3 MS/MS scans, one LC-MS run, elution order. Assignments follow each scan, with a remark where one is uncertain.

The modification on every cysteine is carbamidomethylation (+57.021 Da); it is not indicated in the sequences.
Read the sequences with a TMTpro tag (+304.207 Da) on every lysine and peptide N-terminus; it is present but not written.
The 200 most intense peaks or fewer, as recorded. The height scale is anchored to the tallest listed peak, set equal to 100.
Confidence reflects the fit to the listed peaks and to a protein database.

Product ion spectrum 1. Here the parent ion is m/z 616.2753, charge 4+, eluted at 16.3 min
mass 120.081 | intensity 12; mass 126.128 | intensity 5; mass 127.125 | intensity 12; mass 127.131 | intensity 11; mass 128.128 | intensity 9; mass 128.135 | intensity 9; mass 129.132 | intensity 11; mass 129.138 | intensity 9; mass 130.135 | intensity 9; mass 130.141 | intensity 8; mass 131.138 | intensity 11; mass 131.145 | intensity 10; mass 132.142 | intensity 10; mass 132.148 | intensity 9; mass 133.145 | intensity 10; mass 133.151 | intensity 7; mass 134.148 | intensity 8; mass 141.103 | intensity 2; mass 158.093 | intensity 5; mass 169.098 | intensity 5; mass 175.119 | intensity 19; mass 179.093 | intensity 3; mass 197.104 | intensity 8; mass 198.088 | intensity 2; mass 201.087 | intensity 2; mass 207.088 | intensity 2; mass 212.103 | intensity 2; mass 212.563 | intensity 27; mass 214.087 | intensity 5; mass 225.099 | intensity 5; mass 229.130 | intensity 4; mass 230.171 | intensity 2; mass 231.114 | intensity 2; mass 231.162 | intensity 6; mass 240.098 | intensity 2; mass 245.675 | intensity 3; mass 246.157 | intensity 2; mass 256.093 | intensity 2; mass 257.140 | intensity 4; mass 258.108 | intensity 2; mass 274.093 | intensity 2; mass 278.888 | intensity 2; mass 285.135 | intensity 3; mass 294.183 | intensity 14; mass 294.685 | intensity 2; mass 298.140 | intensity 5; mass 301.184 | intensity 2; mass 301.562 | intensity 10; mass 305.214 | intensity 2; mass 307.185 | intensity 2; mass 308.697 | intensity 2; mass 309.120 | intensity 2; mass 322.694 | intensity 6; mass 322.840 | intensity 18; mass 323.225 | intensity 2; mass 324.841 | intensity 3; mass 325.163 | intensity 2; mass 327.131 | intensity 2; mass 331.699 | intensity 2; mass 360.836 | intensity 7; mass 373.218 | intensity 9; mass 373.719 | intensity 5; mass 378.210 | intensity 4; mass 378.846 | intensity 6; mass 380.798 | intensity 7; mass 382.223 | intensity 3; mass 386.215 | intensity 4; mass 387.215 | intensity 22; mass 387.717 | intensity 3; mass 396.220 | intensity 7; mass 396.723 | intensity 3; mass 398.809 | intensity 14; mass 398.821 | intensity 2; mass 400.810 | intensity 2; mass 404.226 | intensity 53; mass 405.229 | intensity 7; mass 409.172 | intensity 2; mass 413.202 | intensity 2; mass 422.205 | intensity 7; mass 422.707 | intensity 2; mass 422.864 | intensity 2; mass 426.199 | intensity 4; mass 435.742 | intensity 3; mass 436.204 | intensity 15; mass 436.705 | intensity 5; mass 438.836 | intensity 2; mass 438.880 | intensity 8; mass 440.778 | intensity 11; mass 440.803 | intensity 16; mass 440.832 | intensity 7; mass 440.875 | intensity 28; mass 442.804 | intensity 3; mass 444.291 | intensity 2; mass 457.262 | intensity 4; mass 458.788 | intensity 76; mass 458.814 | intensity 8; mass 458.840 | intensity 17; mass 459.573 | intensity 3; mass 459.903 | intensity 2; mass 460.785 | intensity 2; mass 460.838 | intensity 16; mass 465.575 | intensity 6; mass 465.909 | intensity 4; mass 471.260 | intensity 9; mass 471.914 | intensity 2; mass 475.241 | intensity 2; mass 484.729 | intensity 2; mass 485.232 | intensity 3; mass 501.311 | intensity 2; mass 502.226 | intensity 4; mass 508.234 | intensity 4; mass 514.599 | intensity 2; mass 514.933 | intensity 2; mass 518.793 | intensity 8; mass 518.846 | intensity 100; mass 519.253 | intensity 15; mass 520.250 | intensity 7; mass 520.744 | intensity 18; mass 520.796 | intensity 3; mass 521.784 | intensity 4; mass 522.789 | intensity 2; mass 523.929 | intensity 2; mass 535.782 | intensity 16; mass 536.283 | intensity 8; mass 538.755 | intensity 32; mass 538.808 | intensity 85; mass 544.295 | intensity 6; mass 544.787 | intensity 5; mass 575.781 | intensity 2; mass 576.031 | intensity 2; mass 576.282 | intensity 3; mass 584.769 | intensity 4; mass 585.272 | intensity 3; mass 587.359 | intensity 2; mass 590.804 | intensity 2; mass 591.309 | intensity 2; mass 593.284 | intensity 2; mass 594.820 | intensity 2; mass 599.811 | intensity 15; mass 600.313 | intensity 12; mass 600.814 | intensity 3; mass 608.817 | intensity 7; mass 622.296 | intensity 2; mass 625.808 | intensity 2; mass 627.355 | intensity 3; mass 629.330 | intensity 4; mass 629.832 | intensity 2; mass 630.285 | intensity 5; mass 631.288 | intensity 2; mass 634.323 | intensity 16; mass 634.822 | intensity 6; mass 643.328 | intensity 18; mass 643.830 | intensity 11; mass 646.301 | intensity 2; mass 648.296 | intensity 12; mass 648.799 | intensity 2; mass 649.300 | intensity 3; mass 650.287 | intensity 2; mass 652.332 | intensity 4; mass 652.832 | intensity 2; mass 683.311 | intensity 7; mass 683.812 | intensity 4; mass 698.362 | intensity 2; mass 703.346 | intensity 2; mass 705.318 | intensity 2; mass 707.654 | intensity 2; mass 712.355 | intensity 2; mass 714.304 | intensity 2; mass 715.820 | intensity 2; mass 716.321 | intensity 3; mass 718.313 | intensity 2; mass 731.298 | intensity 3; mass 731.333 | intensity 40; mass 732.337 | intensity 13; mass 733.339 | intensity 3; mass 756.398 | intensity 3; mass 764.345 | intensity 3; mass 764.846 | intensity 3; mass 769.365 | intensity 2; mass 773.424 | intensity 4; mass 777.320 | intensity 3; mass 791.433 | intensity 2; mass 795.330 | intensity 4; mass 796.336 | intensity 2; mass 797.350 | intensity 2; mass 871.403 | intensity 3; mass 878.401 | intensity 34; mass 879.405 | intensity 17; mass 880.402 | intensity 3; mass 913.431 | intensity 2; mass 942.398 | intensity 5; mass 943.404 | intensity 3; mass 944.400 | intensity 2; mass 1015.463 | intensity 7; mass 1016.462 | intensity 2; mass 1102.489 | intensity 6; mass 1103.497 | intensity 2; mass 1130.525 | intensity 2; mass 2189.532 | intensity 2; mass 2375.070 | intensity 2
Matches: {"RGS[+79.9663]GEPAEQSHFM[+15.9949]EDGTAR": 0.99}
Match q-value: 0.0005
Peak labels: 404.226 is y4, 731.333 is y7-CH4SO, 878.401 is y8-CH4SO, 387.215 is b5-H3PO4^2, 175.119 is y1, 643.328 is b10-H3PO4^2, 879.405 is y8-CH4SO 13C, 535.782 is b8-H3PO4^2, 599.811 is b9-H3PO4^2, 519.253 is y5, 436.204 is b5^2, 294.183 is b3-H3PO4^2, 732.337 is y7-CH4SO 13C, 127.125 is reporter ion, 600.313 is b9-H3PO4^2 13C, 120.081 is immonium F, 648.296 is y6, 131.138 is reporter ion, 129.132 is reporter ion, 127.131 is reporter ion, 643.830 is b10-H3PO4^2 13C, 133.145 is reporter ion, 132.142 is reporter ion, 131.145 is reporter ion, 471.260 is b7-H3PO4^2, 132.148 is reporter ion, 129.138 is reporter ion, 128.135 is reporter ion, 128.128 is reporter ion, 130.135 is reporter ion, 536.283 is b8-H3PO4^2 13C, 130.141 is reporter ion, 134.148 is reporter ion, 405.229 is y4 13C, 520.250 is b7^2, 1015.463 is y9-CH4SO, 683.311 is b10-H2O^2, 133.151 is reporter ion, 322.694 is b4-H3PO4^2, 1102.489 is y10-CH4SO, 231.162 is b1^2, 126.128 is reporter ion, 158.093 is y1-NH3, 298.140 is int EPA, 942.398 is y8, 630.285 is y6-H2O, 436.705 is b5^2 13C, 773.424 is b5-H3PO4, 386.215 is y4-H2O, 584.769 is b8^2, 795.330 is y7, 683.812 is b10-H2O^2 13C, 229.130 is y2-NH3, 502.226 is y5-NH3, 426.199 is int PAEQ, 435.742 is b6-H3PO4^2, 600.814 is b9-H3PO4^2 13C2, 871.403 is b5, 649.300 is y6 13C, 777.320 is y7-H2O, 585.272 is b8^2 13C, 387.717 is b5-H3PO4^2 13C, 880.402 is y8-CH4SO 13C2, 943.404 is y8 13C, 733.339 is y7-CH4SO 13C2, 650.287 is int PAEQSH, 246.157 is y2, 294.685 is b3-H3PO4^2 13C, 305.214 is whole tag, 944.400 is y8 13C2, 501.311 is b2-NH3, 1103.497 is y10-CH4SO 13C, 631.288 is y6-H2O 13C, 587.359 is b3-H3PO4, 1016.462 is y9-CH4SO 13C, 796.336 is y7 13C, 484.729 is b6^2

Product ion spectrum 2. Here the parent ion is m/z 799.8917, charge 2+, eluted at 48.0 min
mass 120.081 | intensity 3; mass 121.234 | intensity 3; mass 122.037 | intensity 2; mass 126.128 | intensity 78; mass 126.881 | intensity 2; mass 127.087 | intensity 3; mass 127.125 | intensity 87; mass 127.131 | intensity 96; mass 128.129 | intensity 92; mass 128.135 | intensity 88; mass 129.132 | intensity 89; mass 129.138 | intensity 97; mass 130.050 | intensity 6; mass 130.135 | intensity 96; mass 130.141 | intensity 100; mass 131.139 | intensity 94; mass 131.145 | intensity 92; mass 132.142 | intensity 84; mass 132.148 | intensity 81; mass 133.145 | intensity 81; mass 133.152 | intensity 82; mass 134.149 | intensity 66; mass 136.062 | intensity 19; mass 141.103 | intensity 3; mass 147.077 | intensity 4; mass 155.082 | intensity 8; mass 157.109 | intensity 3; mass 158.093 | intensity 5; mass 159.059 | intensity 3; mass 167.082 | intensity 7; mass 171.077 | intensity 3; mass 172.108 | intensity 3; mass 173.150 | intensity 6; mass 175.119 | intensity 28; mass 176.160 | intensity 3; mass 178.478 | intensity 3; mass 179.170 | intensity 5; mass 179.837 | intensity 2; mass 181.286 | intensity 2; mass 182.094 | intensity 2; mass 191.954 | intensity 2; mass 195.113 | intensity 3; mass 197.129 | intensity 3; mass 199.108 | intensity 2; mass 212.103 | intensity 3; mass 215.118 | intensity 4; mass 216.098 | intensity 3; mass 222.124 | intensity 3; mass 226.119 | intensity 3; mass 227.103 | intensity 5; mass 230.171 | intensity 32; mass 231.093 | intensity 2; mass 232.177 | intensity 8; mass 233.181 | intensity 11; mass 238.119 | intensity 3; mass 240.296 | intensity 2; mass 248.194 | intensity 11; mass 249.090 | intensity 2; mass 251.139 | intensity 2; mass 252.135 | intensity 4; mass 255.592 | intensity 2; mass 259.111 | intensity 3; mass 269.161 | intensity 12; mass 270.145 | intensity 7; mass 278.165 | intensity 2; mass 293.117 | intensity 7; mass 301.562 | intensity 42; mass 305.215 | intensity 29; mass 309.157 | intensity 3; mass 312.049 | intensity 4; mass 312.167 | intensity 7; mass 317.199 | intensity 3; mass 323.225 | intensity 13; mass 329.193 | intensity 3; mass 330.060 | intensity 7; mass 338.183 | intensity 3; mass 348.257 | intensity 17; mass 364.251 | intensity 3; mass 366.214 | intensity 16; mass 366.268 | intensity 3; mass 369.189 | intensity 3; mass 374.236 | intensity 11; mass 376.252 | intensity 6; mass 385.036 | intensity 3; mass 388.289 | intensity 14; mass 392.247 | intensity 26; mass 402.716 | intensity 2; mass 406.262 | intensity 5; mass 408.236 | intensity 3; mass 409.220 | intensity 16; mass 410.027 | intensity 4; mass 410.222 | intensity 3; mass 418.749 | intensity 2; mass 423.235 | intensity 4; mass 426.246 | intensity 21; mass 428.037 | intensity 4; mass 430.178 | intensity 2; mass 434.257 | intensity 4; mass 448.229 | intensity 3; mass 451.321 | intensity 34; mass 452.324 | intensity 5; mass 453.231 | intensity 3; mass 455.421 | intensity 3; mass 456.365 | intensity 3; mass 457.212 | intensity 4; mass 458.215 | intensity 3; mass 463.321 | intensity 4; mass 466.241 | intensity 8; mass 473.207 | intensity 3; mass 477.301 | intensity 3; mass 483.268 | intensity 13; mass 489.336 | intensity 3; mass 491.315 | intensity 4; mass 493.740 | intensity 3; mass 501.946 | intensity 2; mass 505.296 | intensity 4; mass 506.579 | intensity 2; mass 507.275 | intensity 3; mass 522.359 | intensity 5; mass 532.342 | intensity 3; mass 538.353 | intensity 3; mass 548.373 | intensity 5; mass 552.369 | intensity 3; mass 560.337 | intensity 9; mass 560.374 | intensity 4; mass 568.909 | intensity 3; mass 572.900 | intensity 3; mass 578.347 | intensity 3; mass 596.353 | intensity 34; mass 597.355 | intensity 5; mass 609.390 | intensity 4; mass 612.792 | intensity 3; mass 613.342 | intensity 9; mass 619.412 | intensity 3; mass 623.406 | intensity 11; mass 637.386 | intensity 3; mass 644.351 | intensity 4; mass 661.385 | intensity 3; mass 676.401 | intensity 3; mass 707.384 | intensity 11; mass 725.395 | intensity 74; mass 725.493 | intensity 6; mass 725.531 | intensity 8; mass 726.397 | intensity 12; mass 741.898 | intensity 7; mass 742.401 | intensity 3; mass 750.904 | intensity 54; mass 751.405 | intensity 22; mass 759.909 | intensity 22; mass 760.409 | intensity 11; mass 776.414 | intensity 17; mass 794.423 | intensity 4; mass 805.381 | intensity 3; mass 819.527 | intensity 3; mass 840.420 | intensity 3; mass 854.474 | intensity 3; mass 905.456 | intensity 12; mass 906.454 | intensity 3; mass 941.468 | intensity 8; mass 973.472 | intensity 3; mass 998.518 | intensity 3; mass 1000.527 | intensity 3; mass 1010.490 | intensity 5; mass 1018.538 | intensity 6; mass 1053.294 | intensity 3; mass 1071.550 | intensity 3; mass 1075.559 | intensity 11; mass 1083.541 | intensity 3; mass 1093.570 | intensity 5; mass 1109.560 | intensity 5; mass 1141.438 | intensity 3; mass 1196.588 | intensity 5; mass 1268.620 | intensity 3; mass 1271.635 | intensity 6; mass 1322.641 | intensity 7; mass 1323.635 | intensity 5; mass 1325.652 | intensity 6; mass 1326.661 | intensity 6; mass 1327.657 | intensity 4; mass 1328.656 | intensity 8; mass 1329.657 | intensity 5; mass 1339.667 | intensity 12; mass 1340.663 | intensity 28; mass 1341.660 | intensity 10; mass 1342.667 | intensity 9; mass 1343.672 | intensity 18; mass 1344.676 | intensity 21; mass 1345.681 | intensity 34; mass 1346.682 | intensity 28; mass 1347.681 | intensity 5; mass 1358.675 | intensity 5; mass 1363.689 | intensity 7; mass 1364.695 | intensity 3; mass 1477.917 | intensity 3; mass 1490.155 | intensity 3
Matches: {"SVS[+79.9663]TDELGPPGR": 0.98}
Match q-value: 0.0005
Peak labels: 130.141 is reporter ion, 129.138 is reporter ion, 127.131 is reporter ion, 130.135 is reporter ion, 131.139 is reporter ion, 131.145 is reporter ion, 128.129 is reporter ion, 129.132 is reporter ion, 128.135 is reporter ion, 127.125 is reporter ion, 132.142 is reporter ion, 133.152 is reporter ion, 133.145 is reporter ion, 132.148 is reporter ion, 126.128 is reporter ion, 725.395 is y7, 134.149 is reporter ion, 750.904 is parent-H3PO4^2, 596.353 is y6, 305.215 is whole tag, 175.119 is y1, 392.247 is b1, 751.405 is parent-H3PO4^2 13C, 426.246 is y4, 776.414 is b5-H3PO4, 409.220 is y4-NH3, 483.268 is y5, 726.397 is y7 13C, 905.456 is b6-H3PO4, 1075.559 is b8-H3PO4, 707.384 is y7-H2O, 560.337 is b3-H3PO4, 466.241 is y5-NH3, 941.468 is y9, 312.167 is y3-NH3, 1018.538 is b7-H3PO4, 597.355 is y6 13C, 1109.560 is y11-H3PO4, 158.093 is y1-NH3, 1010.490 is y10-H3PO4, 463.321 is a2, 252.135 is int GPP, 491.315 is b2, 661.385 is b4-H3PO4, 840.420 is y8, 408.236 is y4-H2O, 364.251 is a1, 329.193 is y3, 906.454 is b6-H3PO4 13C, 157.109 is y1-H2O, 309.157 is int GPPG, 410.222 is y4-NH3 13C

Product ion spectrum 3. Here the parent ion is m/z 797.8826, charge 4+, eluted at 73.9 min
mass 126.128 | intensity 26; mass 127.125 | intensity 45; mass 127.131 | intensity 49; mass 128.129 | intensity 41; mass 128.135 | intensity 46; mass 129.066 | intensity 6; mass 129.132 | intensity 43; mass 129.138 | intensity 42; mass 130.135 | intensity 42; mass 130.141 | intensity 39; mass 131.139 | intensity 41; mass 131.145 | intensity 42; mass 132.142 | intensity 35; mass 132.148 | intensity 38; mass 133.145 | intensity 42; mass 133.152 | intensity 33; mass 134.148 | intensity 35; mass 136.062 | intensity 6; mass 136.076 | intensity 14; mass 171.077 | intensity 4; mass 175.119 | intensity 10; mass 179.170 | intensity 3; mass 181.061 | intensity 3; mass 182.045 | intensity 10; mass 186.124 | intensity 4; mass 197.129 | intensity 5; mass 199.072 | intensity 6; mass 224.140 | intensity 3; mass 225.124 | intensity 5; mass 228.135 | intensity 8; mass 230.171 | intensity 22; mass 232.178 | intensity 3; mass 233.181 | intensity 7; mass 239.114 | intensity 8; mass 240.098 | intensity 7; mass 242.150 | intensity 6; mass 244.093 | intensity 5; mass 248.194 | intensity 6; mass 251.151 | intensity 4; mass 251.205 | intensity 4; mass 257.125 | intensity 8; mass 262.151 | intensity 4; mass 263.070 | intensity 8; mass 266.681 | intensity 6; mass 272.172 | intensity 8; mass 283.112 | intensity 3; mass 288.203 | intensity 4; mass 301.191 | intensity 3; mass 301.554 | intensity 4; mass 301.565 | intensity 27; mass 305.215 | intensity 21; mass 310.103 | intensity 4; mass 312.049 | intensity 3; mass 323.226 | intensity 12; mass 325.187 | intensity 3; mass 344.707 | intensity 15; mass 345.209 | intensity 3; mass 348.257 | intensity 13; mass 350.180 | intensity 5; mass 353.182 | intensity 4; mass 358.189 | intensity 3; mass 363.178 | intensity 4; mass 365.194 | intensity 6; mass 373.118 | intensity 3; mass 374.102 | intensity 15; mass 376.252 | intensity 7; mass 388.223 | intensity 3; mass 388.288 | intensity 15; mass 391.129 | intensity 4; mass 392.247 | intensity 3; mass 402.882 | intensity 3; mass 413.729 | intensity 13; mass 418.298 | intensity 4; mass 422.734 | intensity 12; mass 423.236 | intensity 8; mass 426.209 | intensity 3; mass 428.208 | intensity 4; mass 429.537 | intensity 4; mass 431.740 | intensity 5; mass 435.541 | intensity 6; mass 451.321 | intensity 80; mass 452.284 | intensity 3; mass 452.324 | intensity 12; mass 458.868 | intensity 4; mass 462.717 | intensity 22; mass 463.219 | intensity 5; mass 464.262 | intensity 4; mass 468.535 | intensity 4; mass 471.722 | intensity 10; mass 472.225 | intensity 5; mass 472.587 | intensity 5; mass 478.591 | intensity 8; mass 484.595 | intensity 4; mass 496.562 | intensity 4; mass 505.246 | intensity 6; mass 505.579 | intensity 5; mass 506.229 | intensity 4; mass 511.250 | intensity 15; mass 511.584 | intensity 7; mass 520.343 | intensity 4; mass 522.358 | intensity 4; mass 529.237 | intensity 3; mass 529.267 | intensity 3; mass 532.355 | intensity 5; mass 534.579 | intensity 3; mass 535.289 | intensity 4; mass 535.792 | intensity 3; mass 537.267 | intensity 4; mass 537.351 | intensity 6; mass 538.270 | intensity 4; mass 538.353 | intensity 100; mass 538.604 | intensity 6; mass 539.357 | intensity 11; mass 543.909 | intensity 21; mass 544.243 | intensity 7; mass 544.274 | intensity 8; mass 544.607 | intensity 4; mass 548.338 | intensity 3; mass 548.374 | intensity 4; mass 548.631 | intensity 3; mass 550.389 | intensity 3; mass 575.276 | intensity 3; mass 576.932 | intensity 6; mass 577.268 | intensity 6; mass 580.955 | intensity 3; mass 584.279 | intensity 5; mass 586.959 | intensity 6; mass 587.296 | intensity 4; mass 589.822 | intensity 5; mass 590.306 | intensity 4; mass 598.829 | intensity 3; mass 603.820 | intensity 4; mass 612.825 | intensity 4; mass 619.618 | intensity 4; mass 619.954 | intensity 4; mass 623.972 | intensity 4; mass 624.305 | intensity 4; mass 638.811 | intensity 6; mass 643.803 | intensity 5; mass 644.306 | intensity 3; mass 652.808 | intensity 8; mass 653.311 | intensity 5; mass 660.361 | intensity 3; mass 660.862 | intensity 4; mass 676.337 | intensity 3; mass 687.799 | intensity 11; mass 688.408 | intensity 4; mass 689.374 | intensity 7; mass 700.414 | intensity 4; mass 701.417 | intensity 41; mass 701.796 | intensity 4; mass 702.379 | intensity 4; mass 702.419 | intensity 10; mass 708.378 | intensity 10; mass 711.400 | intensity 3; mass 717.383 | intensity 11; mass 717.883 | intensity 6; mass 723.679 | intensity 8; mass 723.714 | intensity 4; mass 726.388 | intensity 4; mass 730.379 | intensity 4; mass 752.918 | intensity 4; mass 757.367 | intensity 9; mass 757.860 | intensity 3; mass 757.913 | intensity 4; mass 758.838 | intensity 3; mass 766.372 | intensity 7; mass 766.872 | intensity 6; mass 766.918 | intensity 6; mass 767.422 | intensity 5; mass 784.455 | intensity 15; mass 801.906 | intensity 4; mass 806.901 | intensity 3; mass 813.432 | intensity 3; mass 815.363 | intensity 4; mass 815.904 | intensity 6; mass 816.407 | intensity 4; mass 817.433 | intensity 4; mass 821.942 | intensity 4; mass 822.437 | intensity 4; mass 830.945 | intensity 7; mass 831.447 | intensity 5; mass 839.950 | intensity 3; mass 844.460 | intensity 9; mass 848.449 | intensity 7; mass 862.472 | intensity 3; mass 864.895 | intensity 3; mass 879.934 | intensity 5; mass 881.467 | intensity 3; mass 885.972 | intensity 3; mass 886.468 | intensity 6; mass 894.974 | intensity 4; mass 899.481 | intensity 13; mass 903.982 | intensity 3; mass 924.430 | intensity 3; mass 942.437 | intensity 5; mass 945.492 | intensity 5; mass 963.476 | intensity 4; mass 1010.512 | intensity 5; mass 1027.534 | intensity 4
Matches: {"ARS[+79.9663]SS[+79.9663]SPQHLNVQQLQDM[+15.9949]YSK": 0.40, "ARSS[+79.9663]S[+79.9663]SPQHLNVQQLQDM[+15.9949]YSK": 0.25, "ARS[+79.9663]SSS[+79.9663]PQHLNVQQLQDM[+15.9949]YSK": 0.15, "ARSS[+79.9663]SS[+79.9663]PQHLNVQQLQDM[+15.9949]YSK": 0.15}
Peak labels (best match): 538.353 is y2, 451.321 is y1, 127.131 is reporter ion, 128.135 is reporter ion, 127.125 is reporter ion, 129.132 is reporter ion, 129.138 is reporter ion, 130.135 is reporter ion, 131.145 is reporter ion, 133.145 is reporter ion, 701.417 is y3, 128.129 is reporter ion, 131.139 is reporter ion, 130.141 is reporter ion, 132.148 is reporter ion, 134.148 is reporter ion, 132.142 is reporter ion, 133.152 is reporter ion, 126.128 is reporter ion, 543.909 is b11^3, 305.215 is whole tag, 784.455 is y4-CH4SO, 344.707 is b4-H3PO4^2, 136.076 is immonium Y, 348.257 is a1, 899.481 is y5-CH4SO, 452.324 is y1 13C, 539.357 is y2 13C, 702.419 is y3 13C, 471.722 is b6-H3PO4^2, 263.070 is int DM[+15.9949], 228.135 is int LN, 652.808 is b9-H3PO4^2, 257.125 is int QQ, 544.243 is b11^3 13C, 766.372 is b11-H3PO4^2, 689.374 is int PQHLNV, 376.252 is b1, 848.449 is y4, 576.932 is b12^3, 766.872 is b11-H3PO4^2 13C, 242.150 is int QL, 266.681 is b2^2, 365.194 is int HLN, 815.904 is b12-H3PO4^2, 577.268 is b12^3 13C, 879.934 is b13-H3PO4^2, 244.093 is int QD, 942.437 is b6-H3PO4, 653.311 is b9-H3PO4^2 13C, 350.180 is b3^2, 472.225 is b6-H3PO4^2 13C, 532.355 is b2, 584.279 is b8-H3PO4^2, 816.407 is b12-H3PO4^2 13C, 464.262 is int HLNV, 619.954 is b13^3 13C, 428.208 is b5-H3PO4^2, 537.267 is y6-H2O^2, 590.306 is int PQHLN, 1027.534 is y6-CH4SO, 701.796 is b9^2, 520.343 is y2-H2O, 963.476 is y5, 251.151 is int HL, 391.129 is int QDM[+15.9949], 363.178 is int PQH, 619.618 is b13^3, 688.408 is b4-H3PO4, 815.363 is b11^2, 345.209 is b4-H3PO4^2 13C, 864.895 is b12^2, 301.191 is b3-H3PO4^2

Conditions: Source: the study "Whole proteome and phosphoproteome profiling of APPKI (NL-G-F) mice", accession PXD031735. Sample source (organism): Mus musculus. Experimental condition: material: brain. Proteolysis was carried out with trypsin. The instrument was Q Exactive HF, and the fragmentation method was HCD.